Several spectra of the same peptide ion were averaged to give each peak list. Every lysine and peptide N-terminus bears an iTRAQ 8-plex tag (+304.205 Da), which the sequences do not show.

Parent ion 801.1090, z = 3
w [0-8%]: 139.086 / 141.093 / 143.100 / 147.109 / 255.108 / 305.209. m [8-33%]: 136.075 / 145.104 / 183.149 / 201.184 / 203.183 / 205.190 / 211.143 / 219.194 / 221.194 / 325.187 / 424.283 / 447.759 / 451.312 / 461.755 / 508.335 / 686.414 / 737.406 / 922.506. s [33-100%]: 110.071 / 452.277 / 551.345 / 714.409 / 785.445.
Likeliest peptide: FVYAHFPINASIGGDGK - very high, 99%
PTMs: only the fixed ones; Molecular formula: C98[13C]14H169N27[15N]2O29; Calculated monoisotopic mass: 2400.3051 Da; Bonds covered: 8 of 16
Peak annotations:
ion	m/z
imm. H	110.071
imm. Y	136.075
PI-28 internal	183.149
PI internal	211.143
cleaved tag	305.209
PIN internal	325.187
a1	424.283
y1	451.312
b1	452.277
b5(2+)	461.755
y2	508.335
b2	551.345
a3	686.414
b3	714.409
y5	737.406
b4	785.445
b5	922.506

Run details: The analysed material came from Arabidopsis thaliana. The technique used to fragment the peptides was HCD.